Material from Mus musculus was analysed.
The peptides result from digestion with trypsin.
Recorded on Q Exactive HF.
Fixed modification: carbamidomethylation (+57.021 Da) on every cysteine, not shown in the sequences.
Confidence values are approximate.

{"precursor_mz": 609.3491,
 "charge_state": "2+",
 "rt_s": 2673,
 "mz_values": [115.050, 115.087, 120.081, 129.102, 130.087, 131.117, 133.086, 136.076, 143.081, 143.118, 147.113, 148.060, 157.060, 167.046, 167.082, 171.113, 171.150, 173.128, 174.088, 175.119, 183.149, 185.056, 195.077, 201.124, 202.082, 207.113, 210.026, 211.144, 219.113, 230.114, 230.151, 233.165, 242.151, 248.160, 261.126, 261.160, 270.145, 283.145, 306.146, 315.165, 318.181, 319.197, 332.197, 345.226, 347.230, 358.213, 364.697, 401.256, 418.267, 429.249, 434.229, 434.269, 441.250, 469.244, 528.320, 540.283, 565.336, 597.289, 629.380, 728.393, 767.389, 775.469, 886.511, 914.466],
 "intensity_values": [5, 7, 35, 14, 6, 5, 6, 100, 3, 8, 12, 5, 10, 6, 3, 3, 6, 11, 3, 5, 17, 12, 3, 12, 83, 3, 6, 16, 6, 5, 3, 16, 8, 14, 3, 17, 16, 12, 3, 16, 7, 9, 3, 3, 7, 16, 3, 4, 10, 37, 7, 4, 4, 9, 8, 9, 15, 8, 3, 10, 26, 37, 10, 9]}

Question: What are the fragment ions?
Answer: 147.11 y1 | 248.16 y2 | 347.23 y3 | 418.27 y4 | 565.34 y5 | 775.47 y7 | 202.08 b2 | 315.17 b3 | 540.28 b5 | 129.10 y1-H2O | 130.09 y1-NH3 | 230.15 y2-H2O | 886.51 y8-NH3 | 185.06 b2-NH3 | 174.09 a2 | 318.18 int(FAV) | 332.20 int(IFA) | 358.21 int(PIF) | 429.25 int(PIFA) | 528.32 int(PIFAV) | 120.08 imm. F

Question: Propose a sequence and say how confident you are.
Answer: SNIQPIFAVTK
Confidence: 0.99

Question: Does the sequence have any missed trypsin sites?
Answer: Missed cleavages: none.

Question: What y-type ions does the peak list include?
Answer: y1, y2, y3, y4, y5 and y7.